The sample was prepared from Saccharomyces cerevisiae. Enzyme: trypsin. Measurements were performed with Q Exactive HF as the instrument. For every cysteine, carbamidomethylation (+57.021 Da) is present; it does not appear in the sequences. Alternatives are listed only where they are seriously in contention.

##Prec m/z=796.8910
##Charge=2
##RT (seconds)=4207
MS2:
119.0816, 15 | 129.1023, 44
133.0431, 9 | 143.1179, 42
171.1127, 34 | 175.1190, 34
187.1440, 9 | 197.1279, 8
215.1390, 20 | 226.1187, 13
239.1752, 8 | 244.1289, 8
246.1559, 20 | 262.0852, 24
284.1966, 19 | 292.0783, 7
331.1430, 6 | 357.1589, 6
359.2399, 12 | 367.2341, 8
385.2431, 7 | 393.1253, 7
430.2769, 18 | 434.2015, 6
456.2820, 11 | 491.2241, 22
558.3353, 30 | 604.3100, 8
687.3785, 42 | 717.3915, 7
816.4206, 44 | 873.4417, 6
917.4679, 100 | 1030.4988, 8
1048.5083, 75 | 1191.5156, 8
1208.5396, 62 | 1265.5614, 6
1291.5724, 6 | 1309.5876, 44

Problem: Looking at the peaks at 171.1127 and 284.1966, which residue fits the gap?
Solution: Observed 113.0839, residue mass 113.0841, matched to leucine or isoleucine (L/I).

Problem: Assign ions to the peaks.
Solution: 133.0431 -> immonium C(cam), 143.1179 -> a2, 171.1127 -> b2, 175.1190 -> y1, 187.1440 -> internal LT-CO, 197.1279 -> internal LT-H2O, 215.1390 -> internal LT, 246.1559 -> y2, 262.0852 -> internal TC, 284.1966 -> b3, 292.0783 -> internal CM, 359.2399 -> y3, 367.2341 -> b4-H2O, 385.2431 -> b4, 393.1253 -> internal TCM, 430.2769 -> y4, 558.3353 -> y5, 687.3785 -> y6, 816.4206 -> y7, 917.4679 -> y8, 1030.4988 -> y9-H2O, 1048.5083 -> y9, 1191.5156 -> y10-NH3, 1208.5396 -> y10, 1291.5724 -> y11-H2O, 1309.5876 -> y11

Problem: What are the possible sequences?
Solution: GLLTCMTEEQALAR
Match confidence: 99%
Could also be: none

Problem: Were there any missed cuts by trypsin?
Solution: No missed sites.

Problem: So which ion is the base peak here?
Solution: It is y8 at m/z 917.4679: the last 8 residues (TEEQALAR), charge 1+.

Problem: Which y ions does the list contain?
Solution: y1, y2, y3, y4, y5, y6, y7, y8, y9, y10 and y11.